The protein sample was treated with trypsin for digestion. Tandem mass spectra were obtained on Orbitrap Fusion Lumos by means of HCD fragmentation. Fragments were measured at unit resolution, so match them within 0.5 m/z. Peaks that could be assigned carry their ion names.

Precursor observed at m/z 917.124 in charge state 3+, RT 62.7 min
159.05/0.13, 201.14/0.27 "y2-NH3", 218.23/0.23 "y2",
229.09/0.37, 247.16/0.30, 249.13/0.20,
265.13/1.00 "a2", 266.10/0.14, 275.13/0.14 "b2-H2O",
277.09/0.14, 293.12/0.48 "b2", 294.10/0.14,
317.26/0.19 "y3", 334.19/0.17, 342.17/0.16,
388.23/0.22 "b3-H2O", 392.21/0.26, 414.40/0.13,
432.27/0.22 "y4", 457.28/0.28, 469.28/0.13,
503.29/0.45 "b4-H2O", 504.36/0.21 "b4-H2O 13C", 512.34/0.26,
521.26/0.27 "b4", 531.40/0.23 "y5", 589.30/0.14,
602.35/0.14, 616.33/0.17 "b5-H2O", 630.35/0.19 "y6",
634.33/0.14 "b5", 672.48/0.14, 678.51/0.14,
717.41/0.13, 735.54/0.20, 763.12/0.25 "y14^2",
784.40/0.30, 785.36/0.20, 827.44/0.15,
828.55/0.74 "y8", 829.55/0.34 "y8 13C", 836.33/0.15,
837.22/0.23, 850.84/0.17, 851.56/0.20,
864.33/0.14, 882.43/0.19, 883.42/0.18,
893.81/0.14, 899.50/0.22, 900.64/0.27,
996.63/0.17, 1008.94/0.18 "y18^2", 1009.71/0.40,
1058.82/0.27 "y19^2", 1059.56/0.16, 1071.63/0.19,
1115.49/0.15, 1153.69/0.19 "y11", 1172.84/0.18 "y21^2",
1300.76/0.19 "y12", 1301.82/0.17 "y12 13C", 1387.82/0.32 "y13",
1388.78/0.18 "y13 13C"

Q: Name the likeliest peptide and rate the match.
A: EYLDLVTEDFHSFSTHPTVVDVAK, 0.99

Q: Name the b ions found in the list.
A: b2, b4 and b5.

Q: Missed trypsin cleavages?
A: The peptide contains none.